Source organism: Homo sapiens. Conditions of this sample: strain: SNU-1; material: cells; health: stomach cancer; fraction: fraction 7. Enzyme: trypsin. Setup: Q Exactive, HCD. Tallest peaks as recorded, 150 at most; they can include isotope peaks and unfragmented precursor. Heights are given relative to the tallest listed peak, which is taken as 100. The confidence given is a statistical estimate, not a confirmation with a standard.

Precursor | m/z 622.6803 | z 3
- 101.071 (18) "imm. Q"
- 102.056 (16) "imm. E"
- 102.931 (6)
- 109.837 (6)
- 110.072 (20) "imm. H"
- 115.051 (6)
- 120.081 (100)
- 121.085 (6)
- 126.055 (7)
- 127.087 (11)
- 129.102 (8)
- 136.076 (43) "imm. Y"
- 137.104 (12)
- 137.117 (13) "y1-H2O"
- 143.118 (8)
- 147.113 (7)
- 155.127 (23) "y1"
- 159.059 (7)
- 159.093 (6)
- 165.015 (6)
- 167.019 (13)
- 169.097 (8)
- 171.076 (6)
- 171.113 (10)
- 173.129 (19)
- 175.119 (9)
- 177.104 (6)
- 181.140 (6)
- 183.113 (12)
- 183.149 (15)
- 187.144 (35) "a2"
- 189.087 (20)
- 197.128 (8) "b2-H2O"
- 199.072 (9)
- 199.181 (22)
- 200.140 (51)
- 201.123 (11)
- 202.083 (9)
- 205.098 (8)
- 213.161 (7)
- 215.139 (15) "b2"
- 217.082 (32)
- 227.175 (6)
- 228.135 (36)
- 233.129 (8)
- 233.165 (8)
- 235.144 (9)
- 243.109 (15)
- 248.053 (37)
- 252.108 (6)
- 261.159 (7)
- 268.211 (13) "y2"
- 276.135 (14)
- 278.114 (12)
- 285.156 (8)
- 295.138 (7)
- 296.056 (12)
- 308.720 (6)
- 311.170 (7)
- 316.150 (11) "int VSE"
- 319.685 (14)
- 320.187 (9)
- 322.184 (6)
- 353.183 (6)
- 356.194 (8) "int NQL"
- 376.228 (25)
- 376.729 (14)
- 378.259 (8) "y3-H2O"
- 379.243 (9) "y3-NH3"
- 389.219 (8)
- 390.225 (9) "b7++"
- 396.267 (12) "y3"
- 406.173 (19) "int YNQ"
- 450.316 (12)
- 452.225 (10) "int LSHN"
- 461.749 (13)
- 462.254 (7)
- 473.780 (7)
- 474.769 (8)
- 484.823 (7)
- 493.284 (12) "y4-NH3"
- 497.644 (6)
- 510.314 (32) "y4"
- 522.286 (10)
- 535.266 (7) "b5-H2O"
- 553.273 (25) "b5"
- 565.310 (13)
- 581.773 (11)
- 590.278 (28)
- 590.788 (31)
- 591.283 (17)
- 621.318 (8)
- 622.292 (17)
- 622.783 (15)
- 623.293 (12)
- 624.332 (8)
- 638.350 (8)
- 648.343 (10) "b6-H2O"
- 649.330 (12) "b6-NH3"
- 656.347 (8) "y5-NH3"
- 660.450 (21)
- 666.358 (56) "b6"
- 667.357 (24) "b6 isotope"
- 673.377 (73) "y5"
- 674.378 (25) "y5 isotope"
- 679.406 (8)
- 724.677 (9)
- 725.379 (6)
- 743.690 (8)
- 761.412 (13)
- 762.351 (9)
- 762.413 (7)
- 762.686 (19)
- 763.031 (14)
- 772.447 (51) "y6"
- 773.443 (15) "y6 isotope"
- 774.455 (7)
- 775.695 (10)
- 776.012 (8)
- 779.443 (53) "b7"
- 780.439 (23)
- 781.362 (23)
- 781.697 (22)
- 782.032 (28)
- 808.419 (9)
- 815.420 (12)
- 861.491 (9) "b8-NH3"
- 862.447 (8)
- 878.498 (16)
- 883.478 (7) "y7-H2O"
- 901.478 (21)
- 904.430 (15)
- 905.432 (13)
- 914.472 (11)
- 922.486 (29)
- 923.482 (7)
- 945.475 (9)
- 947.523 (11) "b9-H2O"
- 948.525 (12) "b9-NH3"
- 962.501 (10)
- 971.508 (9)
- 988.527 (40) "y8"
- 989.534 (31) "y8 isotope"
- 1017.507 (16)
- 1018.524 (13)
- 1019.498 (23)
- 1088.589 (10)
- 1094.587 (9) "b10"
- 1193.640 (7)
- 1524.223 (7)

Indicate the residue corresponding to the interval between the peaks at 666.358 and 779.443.
A difference of 113.085 is observed; it matches leucine or isoleucine (L/I), residue mass 113.084.

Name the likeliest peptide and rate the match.
TLSHNLLVSEVYNQLK[+8.0142]
Certainty: 0.99

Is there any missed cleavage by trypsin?
Zero.

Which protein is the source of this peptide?
Cullin-4B (CUL4B, Q13620), residues 863 to 878.